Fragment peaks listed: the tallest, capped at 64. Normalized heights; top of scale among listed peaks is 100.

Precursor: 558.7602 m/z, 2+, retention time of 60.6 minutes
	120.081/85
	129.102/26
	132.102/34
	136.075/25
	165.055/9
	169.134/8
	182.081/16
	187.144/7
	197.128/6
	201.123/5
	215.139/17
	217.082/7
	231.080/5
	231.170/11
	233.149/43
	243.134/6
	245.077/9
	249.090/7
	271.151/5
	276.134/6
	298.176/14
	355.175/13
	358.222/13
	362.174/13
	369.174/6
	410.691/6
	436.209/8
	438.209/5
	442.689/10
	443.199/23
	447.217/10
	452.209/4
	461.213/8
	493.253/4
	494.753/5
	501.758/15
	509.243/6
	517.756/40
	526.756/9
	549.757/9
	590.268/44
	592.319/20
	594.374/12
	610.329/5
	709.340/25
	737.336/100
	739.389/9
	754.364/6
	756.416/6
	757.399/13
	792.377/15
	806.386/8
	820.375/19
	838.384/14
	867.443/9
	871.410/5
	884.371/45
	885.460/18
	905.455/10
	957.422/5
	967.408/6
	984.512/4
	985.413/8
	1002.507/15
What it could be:
1. NRGDFFM[+15.9949]TL	99%
Modified residues: oxidation on M7; Chemical formula: C49H73N13O15S; Monoisotopic mass: 1115.5070 Da; Mass error: -1.0 ppm; Share of listed intensity explained: 52%; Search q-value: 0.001
Peak identities:
  120.08 imm. F
  132.10 y1
  215.14 y2-H2O
  231.08 internal M[+15.9949]T-H2O
  233.15 y2
  249.09 internal M[+15.9949]T
  271.15 b2
  362.17 y3-H2O
  369.17 b6²⁺
  442.69 b7²⁺
  443.20 b4
  509.24 y4-H2O
  549.76 parent-H2O²⁺
  590.27 b5
  709.34 a6
  737.34 b6
  820.38 b7-CH4SO
  884.37 b7
  957.42 a8
  967.41 b8-H2O
  985.41 b8

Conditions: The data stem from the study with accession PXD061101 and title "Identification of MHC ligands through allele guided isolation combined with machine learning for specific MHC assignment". organism=Homo sapiens. The sample: strain: LP-1; material: cell line MHC class I immunopeptides; extract: 35% acetonitrile C18 elution. Prep note: protease digestion skipped. For these measurements the instrument was Q Exactive and fragmentation was done by HCD.